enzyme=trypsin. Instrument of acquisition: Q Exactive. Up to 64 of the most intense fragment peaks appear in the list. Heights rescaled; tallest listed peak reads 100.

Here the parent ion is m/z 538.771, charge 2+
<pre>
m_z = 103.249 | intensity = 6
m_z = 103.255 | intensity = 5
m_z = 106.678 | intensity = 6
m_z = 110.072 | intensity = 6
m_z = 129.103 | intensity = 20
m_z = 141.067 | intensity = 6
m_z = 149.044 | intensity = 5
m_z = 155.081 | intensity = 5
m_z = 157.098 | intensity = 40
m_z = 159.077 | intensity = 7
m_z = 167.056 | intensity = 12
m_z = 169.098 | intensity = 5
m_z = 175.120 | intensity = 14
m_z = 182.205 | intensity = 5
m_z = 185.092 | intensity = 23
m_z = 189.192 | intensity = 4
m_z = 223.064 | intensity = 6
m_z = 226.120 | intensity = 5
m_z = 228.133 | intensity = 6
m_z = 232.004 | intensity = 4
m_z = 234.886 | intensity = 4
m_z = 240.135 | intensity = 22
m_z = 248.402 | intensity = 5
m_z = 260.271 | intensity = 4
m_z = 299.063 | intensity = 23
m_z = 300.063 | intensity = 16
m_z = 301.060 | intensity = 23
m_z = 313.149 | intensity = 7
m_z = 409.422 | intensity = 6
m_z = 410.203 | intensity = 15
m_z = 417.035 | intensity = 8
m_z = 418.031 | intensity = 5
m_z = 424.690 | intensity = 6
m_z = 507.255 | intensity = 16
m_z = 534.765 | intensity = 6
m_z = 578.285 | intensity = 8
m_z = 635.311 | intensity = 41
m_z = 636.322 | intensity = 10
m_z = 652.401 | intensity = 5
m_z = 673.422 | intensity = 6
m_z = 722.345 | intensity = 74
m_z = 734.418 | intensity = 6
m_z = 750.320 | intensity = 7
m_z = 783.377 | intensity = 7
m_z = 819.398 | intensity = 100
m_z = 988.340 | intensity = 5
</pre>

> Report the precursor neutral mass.
With 1.00728 as the proton mass, (m/z − 1.00728) × 2 = 1075.527 Da.

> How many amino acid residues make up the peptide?
Number of residues: 12.

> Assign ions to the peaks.
y9+	819.398
y8+	722.345
y7+	635.311
int. PS-CO	157.098
int. PS	185.092
b3-H2O+	240.135
y5+	507.255
y9++	410.203
y1+	175.120
y6+	578.285
b2+	159.077
int. PSGA	313.149
b2-H2O+	141.067

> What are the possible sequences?
ASVPSGASTGSR
ID confidence: 99%
Not ruled out: none close

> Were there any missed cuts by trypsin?
Missed cleavages: none.

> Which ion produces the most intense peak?
Assignment for m/z 819.398: y9+, i.e. the last 9 residues (PSGASTGSR), charge 1+.